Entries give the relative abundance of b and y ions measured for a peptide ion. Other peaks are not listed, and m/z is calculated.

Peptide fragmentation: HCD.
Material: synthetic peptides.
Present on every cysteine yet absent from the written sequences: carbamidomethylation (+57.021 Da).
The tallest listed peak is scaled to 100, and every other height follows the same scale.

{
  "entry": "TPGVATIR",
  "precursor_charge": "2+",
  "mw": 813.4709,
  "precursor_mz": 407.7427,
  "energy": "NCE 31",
  "MZ": [175.119,199.108,256.129,280.182,288.203,355.198,357.219,389.251,460.288,559.356,616.378,713.430],
  "h": [8,12,10,1,2,3,100,8,42,16,90,13],
  "annotation": ["y1","b2","b3","y5 2+","y2","b4","y7 2+","y3","y4","y5","y6","y7"]
}

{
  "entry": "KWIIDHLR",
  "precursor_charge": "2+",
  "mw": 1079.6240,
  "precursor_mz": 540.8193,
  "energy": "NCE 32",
  "MZ": [175.119,288.203,315.182,425.262,428.266,476.772,540.289,653.373,656.377,766.457,952.536],
  "h": [45,6,12,53,11,12,100,58,7,99,64],
  "annotation": ["y1","y2","b2","y3","b3","y7 2+","y4","y5","b5","y6","y7"]
}

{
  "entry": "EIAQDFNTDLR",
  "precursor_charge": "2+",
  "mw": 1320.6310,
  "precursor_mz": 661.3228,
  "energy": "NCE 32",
  "MZ": [175.119,243.134,288.203,314.171,383.198,403.230,442.230,504.278,504.741,540.259,557.257,618.321,765.389,880.416,1008.474,1079.512],
  "h": [13,29,77,4,1,9,1,13,3,3,1,33,59,100,40,81],
  "annotation": ["y1","b2","y2","b3","y6 2+","y3","b4","y4","y8 2+","y9 2+","b5","y5","y6","y7","y8","y9"]
}

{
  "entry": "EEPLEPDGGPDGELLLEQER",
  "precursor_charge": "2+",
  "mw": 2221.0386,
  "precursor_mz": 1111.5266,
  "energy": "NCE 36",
  "MZ": [175.119,259.092,304.162,356.145,432.220,469.229,561.263,598.272,649.833,674.347,787.431,812.894,900.515,1029.557,1086.579,1201.606,1298.659,1412.702,1527.729,1624.781],
  "h": [19,29,5,11,25,9,25,5,7,25,21,21,31,9,100,15,25,61,11,49],
  "annotation": ["y1","b2","y2","b3","y3","b4","y4","b5","y11 2+","y5","y6","y15 2+","y7","y8","y9","y10","y11","y13","y14","y15"]
}

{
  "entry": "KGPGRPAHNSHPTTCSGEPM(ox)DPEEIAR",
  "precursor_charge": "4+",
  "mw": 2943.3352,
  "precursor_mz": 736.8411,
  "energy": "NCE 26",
  "MZ": [175.119,246.156,357.693,537.250,562.602,570.294,624.624,656.975,669.345,705.986,714.378,744.329,829.405,843.400,862.708,871.911,936.432,939.421,976.440,1073.493,1115.990,1139.582],
  "h": [2,3,10,100,2,8,20,7,3,4,31,10,16,4,3,8,98,2,4,16,5,4],
  "annotation": ["y1","y2","y6 2+","y9 2+","b16 3+","b11 2+","b18 3+","b19 3+","b13 2+","b20 3+","y6","b21 3+","y7","b16 2+","b24 3+","b17 2+","b18 2+","y26 3+","y8","y9","b21 2+","b11"]
}

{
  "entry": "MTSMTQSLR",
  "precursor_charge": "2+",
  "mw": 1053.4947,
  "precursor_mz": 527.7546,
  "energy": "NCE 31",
  "MZ": [175.119,233.095,288.203,302.674,320.127,368.195,375.235,411.711,451.168,462.234,503.294,604.341,735.382,822.414,923.461],
  "h": [5,18,2,1,5,1,8,6,1,1,12,38,22,100,39],
  "annotation": ["y1","b2","y2","y5 2+","b3","y6 2+","y3","y7 2+","b4","y8 2+","y4","y5","y6","y7","y8"]
}

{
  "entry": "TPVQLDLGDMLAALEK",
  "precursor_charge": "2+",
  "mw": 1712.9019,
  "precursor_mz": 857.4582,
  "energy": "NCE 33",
  "MZ": [147.113,199.108,276.155,298.176,389.239,426.235,460.277,531.314,539.319,644.398,654.346,767.430,775.438,806.934,890.465,939.478,947.487,1060.571,1070.519,1175.598,1288.682,1416.740,1515.809],
  "h": [72,100,36,86,60,87,68,70,30,24,47,9,43,12,20,51,98,57,41,91,92,39,19],
  "annotation": ["y1","b2","y2","b3","y3","b4","y4","y5","b5","y6","b6","b7","y7","y15 2+","y8","b9","y9","y10","b10","y11","y12","y13","y14"]
}

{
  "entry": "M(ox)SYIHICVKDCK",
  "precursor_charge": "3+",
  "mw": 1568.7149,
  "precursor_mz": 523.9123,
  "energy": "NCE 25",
  "MZ": [147.113,235.075,307.143,324.644,381.186,398.138,405.186,422.170,461.728,511.222,530.257,550.265,574.783,586.799,632.297,648.281,649.334,668.331,711.847,809.364,922.448,1020.464,1059.507],
  "h": [12,22,88,2,4,13,6,7,26,3,72,11,2,64,57,12,5,100,91,16,7,2,2],
  "annotation": ["y1","b2","y2","b5 2+","b6 2+","b3","y6 2+","y3","y7 2+","b4","y8 2+","y4","b9 2+","y9 2+","b10 2+","b5","y5","y10 2+","y11 2+","y6","y7","b8","y8"]
}

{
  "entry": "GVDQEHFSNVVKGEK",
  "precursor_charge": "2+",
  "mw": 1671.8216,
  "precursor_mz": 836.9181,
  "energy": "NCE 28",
  "MZ": [147.113,276.155,333.177,461.272,560.340,572.809,666.284,701.360,758.873,763.865,813.353,860.484,1007.552,1014.428,1113.496,1144.611,1212.564,1273.654,1340.659],
  "h": [19,15,100,58,19,21,38,38,55,64,36,38,47,17,46,49,63,28,15],
  "annotation": ["y1","y2","y3","y4","y5","y10 2+","b6","y12 2+","y13 2+","b14 2+","b7","y8","y9","b9","b10","y10","b11","y11","b12"]
}

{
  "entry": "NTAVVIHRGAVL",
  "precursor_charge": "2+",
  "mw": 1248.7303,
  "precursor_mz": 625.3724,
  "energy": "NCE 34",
  "MZ": [132.102,216.098,231.170,287.135,326.698,383.240,386.203,432.774,446.262,474.772,482.309,485.272,510.291,515.330,517.827,559.825,568.351,598.356,652.389,735.415,765.473,864.541,891.516,948.537,963.610,1019.574,1034.647,1135.695],
  "h": [2,100,3,57,2,6,34,7,1,3,6,8,10,15,9,5,4,1,47,1,61,91,1,1,44,2,34,1],
  "annotation": ["y1","b2","y2","b3","y6 2+","y7 2+","b4","y8 2+","b8 2+","b9 2+","y9 2+","b5","b10 2+","y5","y10 2+","b11 2+","y11 2+","b6","y6","b7","y7","y8","b8","b9","y9","b10","y10","y11"]
}

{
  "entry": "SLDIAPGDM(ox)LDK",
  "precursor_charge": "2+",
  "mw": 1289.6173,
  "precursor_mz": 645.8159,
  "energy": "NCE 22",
  "MZ": [147.113,201.123,262.140,316.150,375.224,396.184,429.234,431.702,488.244,500.271,522.259,545.758,597.324,602.300,654.346,694.308,769.373,791.360,862.398,916.408,975.482,1029.492,1090.509,1144.519],
  "h": [1,19,1,43,1,4,24,3,1,44,1,3,1,1,1,3,1,100,40,1,7,1,15,1],
  "annotation": ["y1","b2","y2","b3","y3","y7 2+","b4","y8 2+","y9 2+","b5","y4","y10 2+","b6","y11 2+","b7","y6","b8","y7","y8","b9","y9","b10","y10","b11"]
}

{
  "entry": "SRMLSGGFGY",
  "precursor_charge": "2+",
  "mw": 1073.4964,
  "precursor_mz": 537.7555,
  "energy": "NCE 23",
  "MZ": [182.081,239.103,244.140,345.174,375.181,386.171,418.708,443.193,447.219,488.265,500.214,575.297,587.246,632.318,689.340,700.330,831.371,836.408,893.430],
  "h": [50,78,3,1,2,10,5,2,14,18,5,11,11,8,28,2,2,100,77],
  "annotation": ["y1","y2","b2","b7 2+","b3","y3","b8 2+","y4","b9 2+","b4","y5","b5","y6","b6","b7","y7","y8","b8","b9"]
}

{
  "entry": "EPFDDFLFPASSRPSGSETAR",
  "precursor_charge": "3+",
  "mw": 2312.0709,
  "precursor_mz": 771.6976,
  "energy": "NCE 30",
  "MZ": [175.119,227.103,347.204,524.263,567.779,603.297,651.823,707.332,725.358,781.900,804.385,855.434,912.947,970.461,1043.995],
  "h": [5,8,2,2,2,5,100,3,67,44,6,18,12,13,6],
  "annotation": ["y1","b2","y3","y10 2+","y11 2+","y12 2+","y13 2+","y7","y14 2+","y15 2+","y8","y16 2+","y17 2+","y18 2+","y19 2+"]
}

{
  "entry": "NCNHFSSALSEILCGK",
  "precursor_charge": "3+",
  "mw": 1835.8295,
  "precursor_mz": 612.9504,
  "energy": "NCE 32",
  "MZ": [147.113,204.134,275.081,364.165,459.680,460.250,477.249,516.222,526.183,559.738,590.333,673.251,719.376,724.864,760.283,781.885,806.408,847.315,918.352,919.492,1031.436,1247.511],
  "h": [40,26,6,70,5,3,63,5,13,6,55,14,34,5,11,7,100,9,56,8,13,7],
  "annotation": ["y1","y2","b2","y3","b8 2+","y8 2+","y4","b9 2+","b4","b10 2+","y5","b5","y6","y13 2+","b6","y14 2+","y7","b7","b8","y8","b9","b11"]
}